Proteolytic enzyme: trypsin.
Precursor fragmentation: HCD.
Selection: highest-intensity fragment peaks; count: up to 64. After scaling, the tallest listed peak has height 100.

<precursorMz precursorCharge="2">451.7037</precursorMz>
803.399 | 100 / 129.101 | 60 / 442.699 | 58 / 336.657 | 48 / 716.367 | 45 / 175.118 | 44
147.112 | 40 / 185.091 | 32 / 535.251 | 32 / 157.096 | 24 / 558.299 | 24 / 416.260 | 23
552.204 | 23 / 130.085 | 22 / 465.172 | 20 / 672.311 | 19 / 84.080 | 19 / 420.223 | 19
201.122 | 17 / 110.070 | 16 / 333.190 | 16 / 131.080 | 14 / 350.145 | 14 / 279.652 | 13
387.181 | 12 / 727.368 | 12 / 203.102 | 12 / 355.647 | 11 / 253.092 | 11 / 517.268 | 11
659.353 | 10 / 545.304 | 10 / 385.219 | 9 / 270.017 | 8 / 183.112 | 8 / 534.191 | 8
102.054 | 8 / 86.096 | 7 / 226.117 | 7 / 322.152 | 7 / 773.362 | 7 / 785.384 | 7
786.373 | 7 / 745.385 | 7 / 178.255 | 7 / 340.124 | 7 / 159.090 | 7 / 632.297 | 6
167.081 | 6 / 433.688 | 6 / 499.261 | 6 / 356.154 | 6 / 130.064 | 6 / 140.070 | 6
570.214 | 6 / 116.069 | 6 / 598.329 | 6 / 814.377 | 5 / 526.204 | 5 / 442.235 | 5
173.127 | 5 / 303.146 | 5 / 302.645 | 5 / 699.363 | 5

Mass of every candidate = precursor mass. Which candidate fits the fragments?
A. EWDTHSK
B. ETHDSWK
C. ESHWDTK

Choose B, ETHDSWK.

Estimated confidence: very strong, 99%
Annotated peaks: immonium K-NH3 84.080 | a1 102.054 | immonium H 110.070 | y1-H2O 129.101 | y1-NH3 130.085 | y1 147.112 | immonium W 159.090 | a2 203.102 | y2 333.190 | y5(2+) 336.657 | int. HDS 340.124 | b3-H2O 350.145 | y6(2+) 387.181 | y3 420.223 | parent-H2O(2+) 442.699 | b4-H2O 465.172 | int. HDSW 526.204 | y4 535.251 | b5-H2O 552.204 | b5 570.214 | y5 672.311 | y6 773.362